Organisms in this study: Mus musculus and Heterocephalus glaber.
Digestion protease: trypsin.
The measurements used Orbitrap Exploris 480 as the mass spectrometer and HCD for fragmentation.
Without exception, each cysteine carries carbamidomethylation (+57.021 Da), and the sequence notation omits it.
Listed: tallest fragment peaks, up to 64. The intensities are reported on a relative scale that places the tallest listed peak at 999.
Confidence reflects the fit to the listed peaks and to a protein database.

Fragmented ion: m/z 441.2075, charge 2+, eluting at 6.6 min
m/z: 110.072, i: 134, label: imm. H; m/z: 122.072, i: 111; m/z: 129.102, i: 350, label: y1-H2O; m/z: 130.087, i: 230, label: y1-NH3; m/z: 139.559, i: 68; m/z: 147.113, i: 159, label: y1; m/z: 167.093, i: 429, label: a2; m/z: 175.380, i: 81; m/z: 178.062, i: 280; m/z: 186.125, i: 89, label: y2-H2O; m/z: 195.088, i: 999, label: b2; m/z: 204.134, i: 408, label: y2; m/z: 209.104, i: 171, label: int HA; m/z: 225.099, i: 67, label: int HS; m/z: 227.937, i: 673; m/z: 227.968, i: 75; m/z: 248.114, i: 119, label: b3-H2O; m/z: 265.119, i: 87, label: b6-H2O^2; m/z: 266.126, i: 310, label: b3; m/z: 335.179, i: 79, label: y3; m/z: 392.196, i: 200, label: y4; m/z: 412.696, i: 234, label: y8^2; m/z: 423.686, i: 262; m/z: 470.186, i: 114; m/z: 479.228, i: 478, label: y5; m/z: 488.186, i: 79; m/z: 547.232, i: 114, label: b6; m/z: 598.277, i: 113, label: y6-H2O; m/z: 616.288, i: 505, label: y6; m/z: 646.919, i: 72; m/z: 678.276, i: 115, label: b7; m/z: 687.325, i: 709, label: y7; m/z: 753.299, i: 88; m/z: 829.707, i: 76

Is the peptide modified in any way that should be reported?
No, there is none to report.

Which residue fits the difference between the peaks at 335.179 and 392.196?
A gap of 57.017 fits glycine (G), residue mass 57.021.

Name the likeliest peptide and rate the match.
GHAHSGMGK
Match confidence: 99%